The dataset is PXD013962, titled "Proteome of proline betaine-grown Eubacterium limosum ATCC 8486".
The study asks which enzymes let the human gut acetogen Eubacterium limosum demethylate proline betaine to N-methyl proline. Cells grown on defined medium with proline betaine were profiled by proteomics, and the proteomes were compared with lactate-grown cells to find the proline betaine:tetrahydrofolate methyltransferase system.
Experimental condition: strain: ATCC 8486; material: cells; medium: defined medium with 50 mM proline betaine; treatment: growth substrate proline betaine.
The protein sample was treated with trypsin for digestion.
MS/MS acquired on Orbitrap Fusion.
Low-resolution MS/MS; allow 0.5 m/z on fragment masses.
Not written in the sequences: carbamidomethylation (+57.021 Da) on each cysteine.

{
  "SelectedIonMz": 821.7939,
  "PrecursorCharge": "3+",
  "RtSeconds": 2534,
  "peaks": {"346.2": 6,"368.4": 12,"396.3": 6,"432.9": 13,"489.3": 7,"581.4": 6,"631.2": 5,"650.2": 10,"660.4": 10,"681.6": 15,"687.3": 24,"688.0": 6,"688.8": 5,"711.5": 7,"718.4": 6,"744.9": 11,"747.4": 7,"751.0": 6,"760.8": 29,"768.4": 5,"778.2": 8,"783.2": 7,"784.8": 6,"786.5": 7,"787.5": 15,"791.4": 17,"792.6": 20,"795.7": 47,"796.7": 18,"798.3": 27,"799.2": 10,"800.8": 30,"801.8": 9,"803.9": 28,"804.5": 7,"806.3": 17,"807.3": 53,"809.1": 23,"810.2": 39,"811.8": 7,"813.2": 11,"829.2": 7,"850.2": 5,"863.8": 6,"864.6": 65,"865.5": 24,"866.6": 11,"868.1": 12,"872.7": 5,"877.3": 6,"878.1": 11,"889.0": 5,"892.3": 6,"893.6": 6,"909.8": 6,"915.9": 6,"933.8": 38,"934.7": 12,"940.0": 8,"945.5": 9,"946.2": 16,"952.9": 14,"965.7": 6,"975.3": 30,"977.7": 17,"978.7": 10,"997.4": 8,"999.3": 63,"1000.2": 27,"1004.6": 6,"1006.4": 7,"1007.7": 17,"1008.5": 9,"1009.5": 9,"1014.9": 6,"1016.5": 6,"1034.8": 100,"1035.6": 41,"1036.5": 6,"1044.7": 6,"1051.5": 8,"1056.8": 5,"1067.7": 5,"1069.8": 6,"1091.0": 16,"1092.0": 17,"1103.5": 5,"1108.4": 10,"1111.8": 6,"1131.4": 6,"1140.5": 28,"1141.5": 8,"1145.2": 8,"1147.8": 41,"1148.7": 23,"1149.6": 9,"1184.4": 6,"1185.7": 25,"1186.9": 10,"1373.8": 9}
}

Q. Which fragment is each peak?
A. 864.6 y8; 432.9 y8++; 977.7 y9 +L; 1147.8 y11 +GI; 631.2 y12++ +I; 681.6 y13++ +T; 877.3 y16++ +DYL; 933.8 y17++ +L; 999.3 y18++ +M; 1034.8 y19++ +A; 1091.0 y20++ +I; 396.3 b4; 711.5 b7 +AML; 1373.8 b13; 687.3 b13++; 800.8 b15++ +IL; 952.9 b18++ +PAH; 1009.5 b19++ +L; 868.1 y16-H2O++; 798.3 y22+++ or a8; 865.5 y8 iso1; 978.7 y9 iso1; 1148.7 y11 iso1

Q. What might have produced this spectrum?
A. APNIAMLDYLTIGILPAHLLEGK
Reliability: secure, 99%

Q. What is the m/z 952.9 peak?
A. m/z 952.9 corresponds to b18++, i.e. the first 18 residues (APNIAMLDYLTIGILPAH), charge 2+.

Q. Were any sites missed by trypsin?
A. Zero missed sites.

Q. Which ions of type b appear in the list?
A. b4, b7, b13, b15, b18 and b19.